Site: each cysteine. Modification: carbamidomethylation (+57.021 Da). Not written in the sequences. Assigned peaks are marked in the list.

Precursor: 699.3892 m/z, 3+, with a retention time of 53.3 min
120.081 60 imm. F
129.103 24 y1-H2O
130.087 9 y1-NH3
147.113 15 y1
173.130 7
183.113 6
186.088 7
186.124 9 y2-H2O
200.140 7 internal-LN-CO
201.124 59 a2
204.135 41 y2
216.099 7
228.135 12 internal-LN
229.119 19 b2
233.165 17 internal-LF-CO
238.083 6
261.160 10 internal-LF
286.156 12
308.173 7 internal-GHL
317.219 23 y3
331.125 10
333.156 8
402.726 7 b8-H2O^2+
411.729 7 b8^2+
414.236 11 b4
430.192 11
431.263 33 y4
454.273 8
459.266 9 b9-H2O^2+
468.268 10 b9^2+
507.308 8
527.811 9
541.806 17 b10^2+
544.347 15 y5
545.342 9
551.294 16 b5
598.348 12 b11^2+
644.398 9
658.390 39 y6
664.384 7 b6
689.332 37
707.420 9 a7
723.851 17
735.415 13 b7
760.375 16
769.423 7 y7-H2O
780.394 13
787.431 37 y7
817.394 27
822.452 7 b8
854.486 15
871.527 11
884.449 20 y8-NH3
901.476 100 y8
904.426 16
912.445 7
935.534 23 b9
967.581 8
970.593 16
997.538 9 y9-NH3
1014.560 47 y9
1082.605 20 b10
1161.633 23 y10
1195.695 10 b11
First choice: DLKGHLASLFLNENINLGK - 99%
PTMs: none; Molecular formula: C94H154N26O28; Calculated mass: 2095.1426 Da; Share of listed intensity explained: 73%; Precursor neutral mass: 2095.146 Da
Likely co-fragmented peptide: SGAFGHLFRPDNFIFGQSGAGNNWAK [z=4] - 216.099 -> b3 | 760.375 -> y7 | 817.394 -> y8 | 904.426 -> y9

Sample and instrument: Origin (species): Homo sapiens. Digested with trypsin. The method of fragmentation was HCD.